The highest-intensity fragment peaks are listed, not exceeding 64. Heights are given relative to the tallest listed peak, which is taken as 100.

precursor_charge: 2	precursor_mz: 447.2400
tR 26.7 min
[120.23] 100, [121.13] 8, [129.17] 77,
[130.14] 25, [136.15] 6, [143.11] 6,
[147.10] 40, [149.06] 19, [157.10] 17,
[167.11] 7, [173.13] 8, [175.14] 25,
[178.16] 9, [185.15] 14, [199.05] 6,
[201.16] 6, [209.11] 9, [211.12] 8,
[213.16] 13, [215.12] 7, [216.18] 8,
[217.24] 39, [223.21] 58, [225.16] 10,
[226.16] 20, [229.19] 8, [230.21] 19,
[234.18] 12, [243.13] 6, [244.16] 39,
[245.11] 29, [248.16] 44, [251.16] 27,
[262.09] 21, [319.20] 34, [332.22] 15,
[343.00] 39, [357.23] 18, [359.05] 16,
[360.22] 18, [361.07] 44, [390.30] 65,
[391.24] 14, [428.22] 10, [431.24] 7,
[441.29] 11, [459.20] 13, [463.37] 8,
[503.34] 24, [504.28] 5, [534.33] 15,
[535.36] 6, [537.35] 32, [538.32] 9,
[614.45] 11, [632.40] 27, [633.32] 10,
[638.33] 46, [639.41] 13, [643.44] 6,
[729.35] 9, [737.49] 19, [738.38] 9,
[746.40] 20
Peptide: FNEIAATK (0.99)
Modified residues: none; Precursor mass error: +0.0 ppm; Bonds covered: 7 of 7; Protein: Pyridine nucleotide-disulfide oxidoreductase dimerization region (gorA, I7G0D4); Position in protein: 219-226; Organism: Mycolicibacterium smegmatis
Fragment matches:
* 147.10 = y1 +K
* 248.16 = y2 +T
* 319.20 = y3 +A
* 390.30 = y4 +A
* 503.34 = y5 +I
* 632.40 = y6 +E
* 746.40 = y7 +N
* 262.09 = b2 +FN
* 504.28 = b4 +EI
* 129.17 = y1-H2O
* 243.13 = y5-H2O 2+
* 244.16 = b2-H2O
* 234.18 = a2
* 729.35 = b7-H2O or y7-NH3
* 633.32 = y6 isotope

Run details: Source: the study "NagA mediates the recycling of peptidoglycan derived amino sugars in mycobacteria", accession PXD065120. The sample comes from Mycolicibacterium smegmatis. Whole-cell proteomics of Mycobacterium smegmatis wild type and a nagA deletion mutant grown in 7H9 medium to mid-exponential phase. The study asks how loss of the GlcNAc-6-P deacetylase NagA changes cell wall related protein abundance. Sample conditions: material: whole cells; medium: Middlebrook 7H9; time: mid-exponential phase (OD600 0.8); genotype: wild type. Protease for the digest: trypsin. Instrument = Orbitrap Fusion. Expect fragment mass errors of up to 0.5 m/z.